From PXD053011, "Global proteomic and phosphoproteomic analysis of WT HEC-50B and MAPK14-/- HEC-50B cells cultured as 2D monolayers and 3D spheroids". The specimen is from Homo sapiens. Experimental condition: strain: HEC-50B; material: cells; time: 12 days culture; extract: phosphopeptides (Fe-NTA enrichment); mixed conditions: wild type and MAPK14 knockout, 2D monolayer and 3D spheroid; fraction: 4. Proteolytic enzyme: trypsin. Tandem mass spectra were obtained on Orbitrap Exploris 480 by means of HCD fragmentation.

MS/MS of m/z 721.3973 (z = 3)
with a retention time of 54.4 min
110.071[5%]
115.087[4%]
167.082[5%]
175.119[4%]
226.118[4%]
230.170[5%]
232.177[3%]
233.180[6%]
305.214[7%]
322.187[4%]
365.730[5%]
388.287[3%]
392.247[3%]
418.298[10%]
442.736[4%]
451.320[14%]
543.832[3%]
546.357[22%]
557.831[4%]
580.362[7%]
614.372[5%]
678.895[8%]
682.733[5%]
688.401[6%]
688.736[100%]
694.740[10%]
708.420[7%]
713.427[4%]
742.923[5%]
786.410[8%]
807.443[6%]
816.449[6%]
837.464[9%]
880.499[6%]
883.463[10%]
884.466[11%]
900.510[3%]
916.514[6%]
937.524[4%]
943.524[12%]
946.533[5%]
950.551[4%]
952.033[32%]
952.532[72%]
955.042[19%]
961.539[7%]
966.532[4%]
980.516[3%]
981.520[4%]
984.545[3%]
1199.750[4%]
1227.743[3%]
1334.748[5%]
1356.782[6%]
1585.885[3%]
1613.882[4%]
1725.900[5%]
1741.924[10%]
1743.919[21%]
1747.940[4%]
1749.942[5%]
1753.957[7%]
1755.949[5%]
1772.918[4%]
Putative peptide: (tmtpro)-SLS(ph)RPSSLIEQEK(tmtpro)
Chance of being right: 90%
Close rivals: (tmtpro)-S(ph)LSRPSSLIEQEK(tmtpro) - 5%
The fragments leave the site open.
PTMs: a TMTpro tag on the N-terminus, phosphorylation on S3 and a TMTpro tag on K13 | Calculated monoisotopic mass: 2161.1641 Da | Precursor error: +2.8 ppm | Bond coverage: 7 of 12 | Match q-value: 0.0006 | Protein: A-kinase anchor protein 13 (AKAP13, Q12802) | Taxon: Homo sapiens | Precursor neutral mass: 2161.170 Da | Stretches of unproven order: L2-R4, P5-L8
Annotation (best match):
688.736	prec-H3PO4+++
451.320	y1
837.464	y4
678.895	b10-H3PO4++
580.362	y2
708.420	y3
305.214	cleaved tag
807.443	b12-H3PO4++
1356.782	b10-H3PO4
742.923	b11-H3PO4++
1334.748	y9
365.730	b4-H3PO4++
614.372	b9-H3PO4++
1613.882	b12-H3PO4
950.551	y5
557.831	b8-H3PO4++
1227.743	b9-H3PO4
392.247	b1